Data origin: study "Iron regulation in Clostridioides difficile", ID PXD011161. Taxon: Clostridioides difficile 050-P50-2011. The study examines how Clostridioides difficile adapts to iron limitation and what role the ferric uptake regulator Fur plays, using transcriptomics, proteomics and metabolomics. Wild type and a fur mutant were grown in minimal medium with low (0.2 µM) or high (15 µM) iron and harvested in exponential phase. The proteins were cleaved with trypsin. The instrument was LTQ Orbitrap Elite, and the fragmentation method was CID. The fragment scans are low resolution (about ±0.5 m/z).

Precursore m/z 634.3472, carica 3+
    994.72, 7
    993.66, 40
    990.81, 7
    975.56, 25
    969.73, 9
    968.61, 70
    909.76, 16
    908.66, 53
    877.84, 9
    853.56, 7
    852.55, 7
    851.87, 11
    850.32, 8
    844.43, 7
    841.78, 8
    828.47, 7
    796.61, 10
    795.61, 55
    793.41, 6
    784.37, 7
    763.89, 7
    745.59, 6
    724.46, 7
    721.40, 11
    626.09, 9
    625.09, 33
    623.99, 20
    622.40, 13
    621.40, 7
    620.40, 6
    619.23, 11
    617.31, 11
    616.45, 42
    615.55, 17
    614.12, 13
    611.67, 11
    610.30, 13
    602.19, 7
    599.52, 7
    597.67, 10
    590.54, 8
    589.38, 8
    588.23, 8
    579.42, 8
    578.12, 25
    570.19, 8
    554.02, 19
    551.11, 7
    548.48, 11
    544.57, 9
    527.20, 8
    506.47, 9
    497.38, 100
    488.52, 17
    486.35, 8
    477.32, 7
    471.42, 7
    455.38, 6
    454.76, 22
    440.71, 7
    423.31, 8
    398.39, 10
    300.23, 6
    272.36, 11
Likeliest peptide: KEDLPVLLPTDVEFTGK (good, 90%)
Modifications: none; Formula: C87H141N19O28; Share of listed intensity explained: 37%; Bonds covered: 3 of 16; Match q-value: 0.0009; From protein: Leucine--tRNA ligase (leuS, Q182K8); Protein's organism: Clostridioides difficile; Observed mass: 1900.020 Da
Assignments: {"993.66": "y9", "497.38": "y9^2+", "486.35": "b4", "908.66": "b8", "454.76": "b8^2+", "611.67": "b11^2+ +PTD", "488.52": "y9-18^2+", "398.39": "b7^2+ or y7^2+", "554.02": "y10^2+ or b10^2+", "795.61": "y7 or b7", "909.76": "b8 iso1", "994.72": "y9 iso1"}